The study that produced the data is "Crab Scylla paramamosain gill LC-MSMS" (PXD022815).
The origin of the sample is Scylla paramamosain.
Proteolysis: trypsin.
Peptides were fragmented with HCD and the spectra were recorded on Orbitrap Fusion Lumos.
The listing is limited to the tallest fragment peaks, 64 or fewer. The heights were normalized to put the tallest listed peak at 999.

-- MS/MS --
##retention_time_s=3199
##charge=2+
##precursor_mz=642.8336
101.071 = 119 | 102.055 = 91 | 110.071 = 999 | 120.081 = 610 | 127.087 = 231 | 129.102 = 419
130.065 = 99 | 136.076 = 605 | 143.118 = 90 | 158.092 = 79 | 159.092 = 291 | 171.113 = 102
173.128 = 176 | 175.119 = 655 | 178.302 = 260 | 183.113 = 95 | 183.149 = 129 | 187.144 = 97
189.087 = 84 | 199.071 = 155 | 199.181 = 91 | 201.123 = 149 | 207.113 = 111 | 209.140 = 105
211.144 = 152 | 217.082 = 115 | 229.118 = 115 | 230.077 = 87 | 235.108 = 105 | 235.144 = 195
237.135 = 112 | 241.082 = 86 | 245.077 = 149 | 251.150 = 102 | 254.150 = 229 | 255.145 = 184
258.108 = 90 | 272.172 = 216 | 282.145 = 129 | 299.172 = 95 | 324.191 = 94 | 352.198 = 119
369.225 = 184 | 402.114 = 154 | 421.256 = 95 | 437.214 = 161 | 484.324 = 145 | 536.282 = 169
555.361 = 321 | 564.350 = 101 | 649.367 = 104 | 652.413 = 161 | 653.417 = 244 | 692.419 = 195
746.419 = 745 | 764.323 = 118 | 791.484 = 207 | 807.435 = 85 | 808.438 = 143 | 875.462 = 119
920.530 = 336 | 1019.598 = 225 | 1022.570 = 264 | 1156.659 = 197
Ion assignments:
175.119,y1+ +R
437.214,y3+ +FD
536.282,y4+ +V
649.367,y5+ +I
746.419,y6+ +P
875.462,y7+ +E
282.145,b3+ +[Gln->pyro-Glu]-QGI
158.092,y1-NH3+
254.150,a3+
299.172,internal GIQ
101.071,imm Q
102.055,imm E
120.081,imm F
Matches: {"[Gln->pyro-Glu]-QGIQEPIVFDR": 0.99}
Modifications: cyclisation to pyroglutamate on the N-terminus | Formula: C58H89N15O18 | Precursor mass error: +1.3 ppm | Intensity explained: 26% | Cleavages seen: 7 of 10 | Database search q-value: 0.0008 | From protein: Ig-like domain-containing protein (O3P69_007661, A0AAW0UZC0) | Location: 948-958 | Measured neutral mass: 1283.653 Da | Order not fixed by the main ion series: Q1-I3, F9-D10